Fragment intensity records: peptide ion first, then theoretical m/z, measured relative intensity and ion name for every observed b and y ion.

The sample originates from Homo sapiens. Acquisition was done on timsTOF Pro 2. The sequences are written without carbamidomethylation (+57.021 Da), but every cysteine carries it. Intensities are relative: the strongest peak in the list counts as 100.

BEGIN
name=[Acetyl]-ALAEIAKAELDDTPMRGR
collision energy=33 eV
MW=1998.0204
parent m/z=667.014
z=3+
mass	relative abundance	assignment
359.195	100	y6 2+
416.708	80	y7 2+
474.222	85	y8 2+
530.764	57	y9 2+
595.285	14	y10 2+
630.804	87	y11 2+
694.851	97	y12 2+
717.382	41	y6
730.370	27	y13 2+
786.912	70	y14 2+
832.409	15	y7
851.433	76	y15 2+
886.952	66	y16 2+
943.494	48	y17 2+
END

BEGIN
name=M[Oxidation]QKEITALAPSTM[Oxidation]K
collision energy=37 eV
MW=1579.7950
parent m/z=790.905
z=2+
mass	relative abundance	assignment
276.101	23	b2
294.148	32	y2
395.196	41	y3
404.196	10	b3
533.239	21	b4
579.281	100	y5
646.323	84	b5
650.318	74	y6
747.371	10	b6
818.408	30	b7
834.439	40	y8
931.492	20	b8
935.487	20	y9
1002.529	25	b9
1048.571	29	y10
1099.582	25	b10
1177.613	26	y11
1305.708	28	y12
END

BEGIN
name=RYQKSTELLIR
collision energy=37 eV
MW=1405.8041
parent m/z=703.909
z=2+
mass	relative abundance	assignment
288.203	41	y2
448.230	19	b3
514.371	100	y4
576.325	45	b4
643.414	69	y5
831.493	52	y7
893.448	19	b7
959.588	97	y8
1006.532	67	b8
1119.616	21	b9
1232.700	55	b10
1250.710	17	y10
END

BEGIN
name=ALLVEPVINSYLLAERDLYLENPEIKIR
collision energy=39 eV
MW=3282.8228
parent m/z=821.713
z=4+
mass	relative abundance	assignment
288.203	14	y2
298.213	100	b3
378.242	100	y6 2+
397.281	80	b4
435.264	56	y7 2+
499.785	94	y8 2+
526.324	24	b5
529.382	65	y4
556.327	91	y9 2+
658.425	35	y5
722.445	48	b7
751.914	29	y12 2+
755.477	97	y6
829.965	48	y13 2+
835.529	48	b8
869.520	31	y7
894.486	28	y14 2+
930.005	38	y15 2+
986.547	51	y16 2+
998.563	71	y8
1005.567	14	b18 2+
1043.089	27	y17 2+
1111.647	13	y9
1124.620	47	y18 2+
1168.136	83	y19 2+
1199.667	26	b11
1225.158	60	y20 2+
1274.710	29	y10
1281.700	45	y21 2+
1313.710	23	b23 2+
1331.234	59	y22 2+
1379.760	28	y23 2+
1444.282	63	y24 2+
END

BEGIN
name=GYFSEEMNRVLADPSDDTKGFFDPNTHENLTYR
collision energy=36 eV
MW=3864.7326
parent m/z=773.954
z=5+
mass	relative abundance	assignment
368.160	40	b3
466.733	86	y7 2+
517.257	71	y8 2+
557.735	30	b9 2+
574.278	31	y9 2+
622.805	100	y10 2+
666.357	10	y5
680.318	31	y11 2+
753.852	32	y12 2+
795.400	37	y6
827.386	24	y13 2+
844.318	57	b7
855.897	34	y14 2+
919.945	22	y15 2+
932.458	36	y7
1033.506	22	y8
1114.462	10	b9
1129.011	56	y19 2+
1147.549	22	y9
1244.602	37	y10
1270.570	21	y22 2+
1359.629	10	y11
END

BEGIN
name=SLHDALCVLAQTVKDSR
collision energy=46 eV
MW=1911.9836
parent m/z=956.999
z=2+
mass	relative abundance	assignment
262.151	100	y2
338.182	77	b3
377.178	52	y3
505.273	16	y4
524.246	16	b5
637.330	21	b6
705.389	16	y6
797.361	65	b7
1116.637	42	y10
1276.668	35	y11
1408.725	19	b13
END

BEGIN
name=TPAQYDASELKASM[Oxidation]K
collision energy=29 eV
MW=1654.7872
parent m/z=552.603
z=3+
mass	relative abundance	assignment
199.108	62	b2
290.660	23	y5 2+
347.202	40	y6 2+
398.203	35	b4
452.217	100	y4
490.758	48	y9 2+
548.271	36	y10 2+
580.312	66	y5
629.803	59	y11 2+
676.294	25	b6
681.830	33	b13 2+
693.396	24	y6
693.832	26	y12 2+
729.351	80	y13 2+
747.331	39	b7
822.439	37	y7
909.471	11	y8
1095.535	21	y10
1258.598	26	y11
END